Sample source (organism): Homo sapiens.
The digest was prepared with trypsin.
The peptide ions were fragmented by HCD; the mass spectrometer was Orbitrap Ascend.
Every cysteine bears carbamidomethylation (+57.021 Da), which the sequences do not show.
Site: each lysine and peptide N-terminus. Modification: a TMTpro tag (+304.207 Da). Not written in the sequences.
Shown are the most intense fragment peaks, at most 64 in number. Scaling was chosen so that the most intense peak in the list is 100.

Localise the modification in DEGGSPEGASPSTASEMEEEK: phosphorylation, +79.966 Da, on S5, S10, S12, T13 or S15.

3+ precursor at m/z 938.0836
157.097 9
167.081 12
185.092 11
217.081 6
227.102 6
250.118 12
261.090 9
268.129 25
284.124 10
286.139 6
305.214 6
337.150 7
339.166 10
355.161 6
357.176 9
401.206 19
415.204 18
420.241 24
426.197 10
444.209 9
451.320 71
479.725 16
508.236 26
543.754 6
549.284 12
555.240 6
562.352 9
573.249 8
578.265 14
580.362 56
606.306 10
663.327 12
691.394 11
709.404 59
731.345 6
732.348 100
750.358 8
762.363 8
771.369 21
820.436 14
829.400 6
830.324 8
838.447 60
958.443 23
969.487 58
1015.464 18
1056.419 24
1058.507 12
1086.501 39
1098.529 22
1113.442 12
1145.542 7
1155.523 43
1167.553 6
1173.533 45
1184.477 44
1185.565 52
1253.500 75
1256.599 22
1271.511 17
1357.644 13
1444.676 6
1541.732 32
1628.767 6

The site of modification is S5; the peptide is DEGGS(ph)PEGASPSTASEMEEEK. The fragment evidence, b7+ at 1056.419, b8+ at 1113.442 and b9+ at 1184.477, agrees with S5 but not with S10. What is seen for b7+ at 1056.419, b9+ at 1184.477 and y11+ at 1541.732 fits S5 and does not fit S12. Placement on S5 fits b7+ at 1056.419, b9+ at 1184.477 and y11+ at 1541.732; placement on T13 does not.

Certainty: confident, 99%
Annotation: {"int(SP-CO)": 157.097, "int(SP-H2O)": 167.081, "int(SP)": 185.092, "int(SE)": 217.081, "int(PE)": 227.102, "int(EM)": 261.090, "int(PST-H2O)": 268.129, "int(PEG)": 284.124, "int(PST)": 286.139, "cleaved tag": 305.214, "int(PEGA)": 355.161, "int(PSTA)": 357.176, "b1+": 420.241, "int(PSTAS)": 444.209, "y1+": 451.320, "b2+": 549.284, "y2-H2O+": 562.352, "int(PSTASE)": 573.249, "y2+": 580.362, "b3+": 606.306, "b4+": 663.327, "y3-H2O+": 691.394, "y3+": 709.404, "b5-H3PO4+": 732.348, "y11-H2O++": 762.363, "y11++": 771.369, "y4-H2O+": 820.436, "b6-H3PO4+": 829.400, "b5+": 830.324, "y4+": 838.447, "b7-H3PO4+": 958.443, "y5+": 969.487, "b8-H3PO4+": 1015.464, "b7+": 1056.419, "b9-H3PO4+": 1086.501, "y6+": 1098.529, "b8+": 1113.442, "y7-H2O+": 1167.553, "b10-H3PO4+": 1173.533, "b9+": 1184.477, "y7+": 1185.565, "b10-H2O+": 1253.500, "y8+": 1256.599, "b10+": 1271.511, "y9+": 1357.644, "y10+": 1444.676, "y11+": 1541.732, "y12+": 1628.767}